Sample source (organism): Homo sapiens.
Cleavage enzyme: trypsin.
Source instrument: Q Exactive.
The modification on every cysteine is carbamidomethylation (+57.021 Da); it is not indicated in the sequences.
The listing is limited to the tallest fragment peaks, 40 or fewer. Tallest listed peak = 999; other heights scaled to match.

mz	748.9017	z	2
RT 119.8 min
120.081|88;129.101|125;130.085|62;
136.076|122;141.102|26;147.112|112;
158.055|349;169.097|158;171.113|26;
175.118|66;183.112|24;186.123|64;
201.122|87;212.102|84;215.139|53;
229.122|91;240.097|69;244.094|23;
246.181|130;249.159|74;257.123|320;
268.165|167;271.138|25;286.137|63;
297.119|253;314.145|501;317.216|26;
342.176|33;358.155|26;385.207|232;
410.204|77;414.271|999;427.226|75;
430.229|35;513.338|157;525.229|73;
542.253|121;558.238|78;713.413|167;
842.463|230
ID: (+43.01)-NVGLDIEAEVPAVK
ID confidence: very likely, 85%
Close rivals: something unlisted (long shot, 15%)
Mods: carbamylation on the N-terminus | Formula: C65H109N17O23 | Calculated mass: 1495.7882 Da | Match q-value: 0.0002 | Source protein: T-complex protein 1 subunit theta (CCT8, P50990) | Species: Homo sapiens
Assignments: 147.112 [y1], 246.181 [y2], 317.216 [y3], 414.271 [y4], 513.338 [y5], 713.413 [y7], 842.463 [y8], 158.055 [b1], 257.123 [b2], 314.145 [b3], 427.226 [b4], 542.253 [b5], 129.101 [y1-H2O], 130.085 [y1-NH3], 240.097 [b2-NH3], 297.119 [b3-NH3], 410.204 [b4-NH3], 525.229 [b5-NH3], 141.102 [internal PA-CO], 169.097 [internal PA], 171.113 [internal GL], 268.165 [internal VPA], 286.137 [internal GLD], 385.207 [internal VGLD]